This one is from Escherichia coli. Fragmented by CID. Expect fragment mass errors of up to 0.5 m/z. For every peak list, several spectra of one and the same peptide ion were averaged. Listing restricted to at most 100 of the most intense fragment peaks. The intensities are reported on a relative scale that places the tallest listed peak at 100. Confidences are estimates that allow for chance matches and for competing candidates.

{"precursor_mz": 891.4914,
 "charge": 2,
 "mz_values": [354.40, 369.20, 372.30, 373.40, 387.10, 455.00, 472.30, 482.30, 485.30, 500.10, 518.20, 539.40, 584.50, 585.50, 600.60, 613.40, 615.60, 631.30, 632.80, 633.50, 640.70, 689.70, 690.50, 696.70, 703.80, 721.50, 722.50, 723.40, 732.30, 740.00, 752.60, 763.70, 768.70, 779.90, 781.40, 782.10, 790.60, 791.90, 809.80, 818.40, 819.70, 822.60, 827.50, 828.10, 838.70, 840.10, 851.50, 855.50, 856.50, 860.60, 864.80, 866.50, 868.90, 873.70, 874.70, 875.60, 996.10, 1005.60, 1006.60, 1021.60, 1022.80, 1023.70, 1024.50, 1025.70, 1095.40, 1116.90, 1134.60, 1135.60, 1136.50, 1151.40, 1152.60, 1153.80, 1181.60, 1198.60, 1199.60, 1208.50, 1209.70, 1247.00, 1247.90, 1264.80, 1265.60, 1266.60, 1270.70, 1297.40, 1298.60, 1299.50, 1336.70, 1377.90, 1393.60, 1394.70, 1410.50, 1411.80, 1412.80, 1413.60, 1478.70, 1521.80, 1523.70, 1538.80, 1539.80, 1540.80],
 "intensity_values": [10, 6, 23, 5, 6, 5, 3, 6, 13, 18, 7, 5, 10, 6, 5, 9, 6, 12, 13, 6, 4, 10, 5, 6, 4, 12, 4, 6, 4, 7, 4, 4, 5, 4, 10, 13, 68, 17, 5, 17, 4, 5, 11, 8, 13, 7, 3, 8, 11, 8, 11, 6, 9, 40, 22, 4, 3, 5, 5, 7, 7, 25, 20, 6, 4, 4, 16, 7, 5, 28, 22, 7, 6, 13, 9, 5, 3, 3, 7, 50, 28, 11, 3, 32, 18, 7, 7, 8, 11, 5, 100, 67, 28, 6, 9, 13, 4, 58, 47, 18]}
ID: SDTTILQNSTHVIKPK
ID confidence: confident, 99%
Mods: none
Chemical formula: C77H132N22O26
Calculated mass: 1780.9683 Da
Bond coverage: 14 of 15
Source protein: 2-methylcitrate synthase (prpC, P31660)
Residues: 2-17
Protein's organism: Escherichia coli
Residues the ladder does not order: S1-D2
Peaks accounted for:
372.30 y3
485.30 y4
584.50 y5
721.50 y6
822.60 y7
1023.70 y9
1151.40 y10
1264.80 y11
632.80 y11^2+
1377.90 y12
689.70 y12^2+
1478.70 y13
740.00 y13^2+
790.60 y14^2+
518.20 b5
631.30 b6
873.70 b8
1198.60 b11
1297.40 b12
1410.50 b13
1538.80 b14
818.40 b15^2+
1005.60 y9-H2O
1006.60 y9-NH3
1134.60 y10-NH3
387.10 b4-H2O
500.10 b5-H2O
613.40 b6-H2O
855.50 b8-H2O
856.50 b8-NH3
1181.60 b11-NH3
1393.60 b13-NH3
1521.80 b14-NH3
373.40 y3 isotope
722.50 y6 isotope
874.70 b8 isotope
1135.60 y10-NH3 isotope
1152.60 y10 isotope
1199.60 b11 isotope
1298.60 b12 isotope
1394.70 b13-NH3 isotope
1539.80 b14 isotope